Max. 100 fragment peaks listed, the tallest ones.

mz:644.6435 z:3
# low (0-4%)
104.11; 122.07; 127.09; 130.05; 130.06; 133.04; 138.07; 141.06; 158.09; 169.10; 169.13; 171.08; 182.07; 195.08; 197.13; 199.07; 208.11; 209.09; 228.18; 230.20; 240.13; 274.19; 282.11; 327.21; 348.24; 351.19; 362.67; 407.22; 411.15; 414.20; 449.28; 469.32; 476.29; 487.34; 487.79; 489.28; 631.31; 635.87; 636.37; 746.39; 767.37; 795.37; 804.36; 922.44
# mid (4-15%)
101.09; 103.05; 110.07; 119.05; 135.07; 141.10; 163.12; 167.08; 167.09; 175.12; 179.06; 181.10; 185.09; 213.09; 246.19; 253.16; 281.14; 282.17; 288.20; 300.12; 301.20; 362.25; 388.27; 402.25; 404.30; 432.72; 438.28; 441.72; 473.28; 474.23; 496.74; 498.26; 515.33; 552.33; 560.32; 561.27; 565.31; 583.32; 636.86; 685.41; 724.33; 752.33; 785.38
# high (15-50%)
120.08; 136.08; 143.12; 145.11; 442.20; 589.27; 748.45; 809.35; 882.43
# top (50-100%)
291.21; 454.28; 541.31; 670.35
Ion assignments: {"291.21": "y1 +K[iTRAQ4plex]", "454.28": "y2 +Y", "583.32": "y3 +E", "670.35": "y4 +S", "785.38": "y5 +D", "882.43": "y6 +P", "441.72": "y6++", "282.17": "b1 +[iTRAQ4plex]-H", "442.20": "b2 +C[Carbamidomethyl]", "589.27": "b3 +F", "752.33": "b4 +Y", "809.35": "b5 +G", "922.44": "b6 +L", "274.19": "y1-NH3", "565.31": "y3-H2O", "767.37": "y5-H2O", "432.72": "y6-H2O++", "496.74": "y7-H2O++", "414.20": "a2", "561.27": "a3", "724.33": "a4", "185.09": "int. PD-CO", "213.09": "int. PD", "282.11": "int. PDS-H2O", "300.12": "int. PDS", "110.07": "imm. H", "120.08": "imm. F", "133.04": "imm. C(cam)", "136.08": "imm. Y", "145.11": "intact tag"}
Assignment: [iTRAQ4plex]-HC[Carbamidomethyl]FYGLQPDSEYK[iTRAQ4plex]
Match confidence: firm
PTMs: an iTRAQ 4-plex tag on the N-terminus, carbamidomethylation on C2 and an iTRAQ 4-plex tag on K13
Molecular formula: C82[13C]6H126N20[15N]2O25S
Monoisotopic mass: 1930.9127 Da
Explained intensity: 56%
Backbone bonds with an ion: 12 of 12
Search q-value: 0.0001
Precursor neutral mass: 1930.909 Da

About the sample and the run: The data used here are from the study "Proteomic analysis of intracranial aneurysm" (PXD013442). The specimen is from Homo sapiens. Conditions of this sample: material: brain vessel tissue; groups in itraq mix: control and three intracranial aneurysm subgroups (pooled). The protease used was trypsin. Precursors were fragmented using HCD; instrument: LTQ Orbitrap.